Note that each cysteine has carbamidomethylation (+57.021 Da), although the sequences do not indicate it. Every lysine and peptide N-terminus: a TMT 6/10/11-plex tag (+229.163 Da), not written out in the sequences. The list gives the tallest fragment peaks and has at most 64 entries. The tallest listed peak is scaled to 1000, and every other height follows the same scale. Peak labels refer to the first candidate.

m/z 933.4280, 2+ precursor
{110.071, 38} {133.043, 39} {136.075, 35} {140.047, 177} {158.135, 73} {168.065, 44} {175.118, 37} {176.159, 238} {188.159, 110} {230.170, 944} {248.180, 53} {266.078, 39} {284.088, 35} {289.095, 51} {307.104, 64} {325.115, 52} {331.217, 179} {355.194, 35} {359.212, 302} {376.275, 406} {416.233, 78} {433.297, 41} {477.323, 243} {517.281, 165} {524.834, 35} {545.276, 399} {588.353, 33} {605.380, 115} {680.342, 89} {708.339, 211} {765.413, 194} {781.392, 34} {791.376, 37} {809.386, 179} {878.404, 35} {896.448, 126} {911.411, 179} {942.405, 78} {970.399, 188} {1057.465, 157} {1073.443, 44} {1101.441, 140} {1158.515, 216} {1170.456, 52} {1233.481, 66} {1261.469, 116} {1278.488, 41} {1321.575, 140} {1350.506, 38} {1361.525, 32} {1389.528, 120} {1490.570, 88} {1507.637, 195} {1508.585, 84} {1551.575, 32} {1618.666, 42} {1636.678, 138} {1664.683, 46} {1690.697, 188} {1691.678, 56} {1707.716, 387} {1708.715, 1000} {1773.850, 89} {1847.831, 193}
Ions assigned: nothing assigned
First choice: unknown
Precursor neutral mass: 1864.841 Da

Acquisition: The analysed material came from Nematostella vectensis. Mesoglea decellularized with N-lauryl-sarcosinate and water washes; proteins solubilized in 1 M DTT at 90 °C, TCA precipitated, SP3 trypsin digestion, TMT10plex labelling pooled as TMT9plex, offline high pH RP fractionation, LC-MS/MS on Q Exactive. Sample details: material: decellularized mesoglea (extracellular matrix). Proteins were subjected to digestion with trypsin. Measurements were performed with Q Exactive as the instrument.